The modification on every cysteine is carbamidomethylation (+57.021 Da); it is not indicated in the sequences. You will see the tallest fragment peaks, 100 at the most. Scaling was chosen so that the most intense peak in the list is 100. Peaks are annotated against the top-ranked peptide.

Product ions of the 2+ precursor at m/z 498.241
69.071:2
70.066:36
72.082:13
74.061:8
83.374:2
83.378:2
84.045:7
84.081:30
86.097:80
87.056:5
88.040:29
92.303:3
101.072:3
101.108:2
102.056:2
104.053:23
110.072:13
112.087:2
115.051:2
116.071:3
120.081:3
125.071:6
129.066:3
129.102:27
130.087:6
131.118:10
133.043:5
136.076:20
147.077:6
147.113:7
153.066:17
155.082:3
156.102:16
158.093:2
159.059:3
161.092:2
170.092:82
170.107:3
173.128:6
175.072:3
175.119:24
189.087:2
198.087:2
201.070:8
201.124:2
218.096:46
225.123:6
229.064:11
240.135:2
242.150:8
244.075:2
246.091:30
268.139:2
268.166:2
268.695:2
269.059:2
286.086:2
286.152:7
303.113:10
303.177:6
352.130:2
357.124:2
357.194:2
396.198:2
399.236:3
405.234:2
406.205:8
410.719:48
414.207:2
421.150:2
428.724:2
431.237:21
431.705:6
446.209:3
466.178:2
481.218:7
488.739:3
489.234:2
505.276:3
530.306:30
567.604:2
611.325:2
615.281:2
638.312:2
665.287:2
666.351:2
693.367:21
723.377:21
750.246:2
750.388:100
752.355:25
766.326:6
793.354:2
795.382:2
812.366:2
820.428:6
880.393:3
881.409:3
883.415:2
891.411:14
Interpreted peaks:
ion	m/z
y1	175.119
y2	303.177
y3	431.237
y4	530.306
y5	693.367
y6	750.388
b2	246.091
b3	303.113
b4	466.178
y1-NH3	158.093
y2-NH3	286.152
y3-NH3	414.207
b2-NH3	229.064
b3-NH3	286.086
a1	87.056
a2	218.096
prec-H2O 2+	489.234
int. MGY	352.130
Imm-V	72.082
Imm-Q-NH3	84.045
Imm-Q	101.072
Imm-M	104.053
Imm-R-NH3	112.087
Imm-Y	136.076
Assignment: NMGYVQQR
Conf.: 0.99
Could also be: nothing close
Molecular formula: C41H66N14O13S; Theoretical neutral mass: 994.4654 Da; Backbone bonds with an ion: 6 of 7; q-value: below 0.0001; Source protein: Mitotic checkpoint protein BUB3 (Bub3, Q9WVA3); Neutral mass: 994.467 Da; Order not shown by the fragments: N1-M2

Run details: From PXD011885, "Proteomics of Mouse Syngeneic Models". This one is from Mus musculus. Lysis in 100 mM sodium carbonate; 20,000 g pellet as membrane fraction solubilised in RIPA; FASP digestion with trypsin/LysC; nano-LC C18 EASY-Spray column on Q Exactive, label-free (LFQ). The sample: strain: CT26; tumor type: colorectal cancer; extract: membrane-enriched fraction. Protein cleavage by trypsin. MS/MS on Q Exactive, fragmentation by HCD.